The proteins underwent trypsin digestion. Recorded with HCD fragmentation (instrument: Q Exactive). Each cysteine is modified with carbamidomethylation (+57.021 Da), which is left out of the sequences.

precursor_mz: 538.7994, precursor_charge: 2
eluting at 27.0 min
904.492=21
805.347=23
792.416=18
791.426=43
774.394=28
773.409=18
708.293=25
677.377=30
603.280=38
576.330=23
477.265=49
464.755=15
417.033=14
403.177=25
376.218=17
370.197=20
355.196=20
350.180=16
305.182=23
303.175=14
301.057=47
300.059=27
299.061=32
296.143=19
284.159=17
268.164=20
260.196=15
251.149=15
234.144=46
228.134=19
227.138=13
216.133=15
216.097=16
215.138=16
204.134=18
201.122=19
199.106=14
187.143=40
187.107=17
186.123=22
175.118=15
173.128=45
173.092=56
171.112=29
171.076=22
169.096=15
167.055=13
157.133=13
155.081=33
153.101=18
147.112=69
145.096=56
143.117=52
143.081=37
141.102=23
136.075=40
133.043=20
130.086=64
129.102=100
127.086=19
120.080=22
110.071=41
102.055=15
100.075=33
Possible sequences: {"ATLNTVTAASK": "99%"}
Modifications: none; Share of listed intensity explained: 39%; Cleavages seen: 9 of 10; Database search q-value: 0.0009; Order taken from the database: A1-T2
Peak labels: y1 +K at 147.112; y2 +S at 234.144; y3 +A at 305.182; y4 +A at 376.218; y5 +T at 477.265; y6 +V at 576.330; y7 +T at 677.377; y8 +N at 791.426; b2 +AT at 173.092; y1-H2O at 129.102; y1-NH3 at 130.086; y2-H2O at 216.133; y8-H2O at 773.409; y8-NH3 at 774.394; b2-H2O at 155.081; b3-H2O at 268.164; a2 at 145.096